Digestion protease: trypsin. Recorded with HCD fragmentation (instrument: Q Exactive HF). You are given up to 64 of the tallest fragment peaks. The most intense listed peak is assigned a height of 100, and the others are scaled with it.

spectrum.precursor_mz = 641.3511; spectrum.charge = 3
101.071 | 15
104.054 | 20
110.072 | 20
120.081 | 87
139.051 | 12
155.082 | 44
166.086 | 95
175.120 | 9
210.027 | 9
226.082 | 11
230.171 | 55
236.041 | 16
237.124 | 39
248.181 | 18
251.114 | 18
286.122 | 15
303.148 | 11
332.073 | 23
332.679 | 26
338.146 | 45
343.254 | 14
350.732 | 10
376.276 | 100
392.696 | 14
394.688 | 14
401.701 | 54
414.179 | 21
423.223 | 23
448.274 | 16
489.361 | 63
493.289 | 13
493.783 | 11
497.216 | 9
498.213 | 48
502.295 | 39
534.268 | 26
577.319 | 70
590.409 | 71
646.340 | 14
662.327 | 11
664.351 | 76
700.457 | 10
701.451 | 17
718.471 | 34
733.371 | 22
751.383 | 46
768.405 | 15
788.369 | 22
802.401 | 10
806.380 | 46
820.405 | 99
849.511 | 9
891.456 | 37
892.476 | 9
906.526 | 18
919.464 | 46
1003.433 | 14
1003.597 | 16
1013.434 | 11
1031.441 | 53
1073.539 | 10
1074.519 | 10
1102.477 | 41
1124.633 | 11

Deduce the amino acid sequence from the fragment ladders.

Precursor at m/z 641.3511 and 3+, hence neutral mass 1921.031 Da.

y ladder (C-terminus first), start = water + proton (19.018):
y1 376.276: +357.258 = K(+229.16)
y2 489.361: +113.085 = L/I
y3 590.409: +101.048 = T
y4 718.471: +128.062 = Q
y5 849.511: +131.040 = M
y6 906.526: +57.015 = G
From the final y ion to the whole peptide (MH+): 1015.51 = unidentified residues

b-ion series, N-terminus onward, starting at 1.007 (a proton):
b2 251.114: +250.107 = a gap that could be S + Y
b3 338.146: +87.032 = S
b5 534.268: +196.122 = a gap that could be P + V
b6 662.327: +128.059 = Q
b8 806.380: +144.053 = a gap that could be G + S
b9 919.464: +113.084 = L/I
b11 1073.539: +154.075 = a gap that could be G + P

Between the cleavages of b 919.464 and y 906.526, by the precursor mass: 97.06 = P

These steps get as far as (250.107 Da)S(196.122 Da)Q(144.053 Da)LPGMQTLK(+229.16), leaving the gaps open. Any L could be I.

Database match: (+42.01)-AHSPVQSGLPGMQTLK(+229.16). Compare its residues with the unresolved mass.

250.107: (+42.01)-AH, 250.107 by calculation
196.122: PV, 196.121 by calculation
144.053: SG, 144.053 by calculation
Total: 1921.029 Da calculated, 1921.031 Da from the precursor.

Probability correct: 0.99
Assigned peaks:
* 376.276 = y1
* 590.409 = y3
* 489.361 = y2
* 230.171 = whole tag
* 806.380 = b8
* 919.464 = b9
* 338.146 = b3
* 502.295 = y7^2
* 718.471 = y4
* 534.268 = b5
* 788.369 = b8-18
* 414.179 = int(PGMQ)
* 104.054 = imm. M
* 110.072 = imm. H
* 906.526 = y6
* 251.114 = b2
* 286.122 = int(PGM)
* 101.071 = imm. Q
* 394.688 = b8-18^2
* 493.289 = y7-18^2
* 662.327 = b6
* 493.783 = y7-17^2
* 350.732 = y4-18^2
* 1073.539 = b11
* 700.457 = y4-18
* 849.511 = y5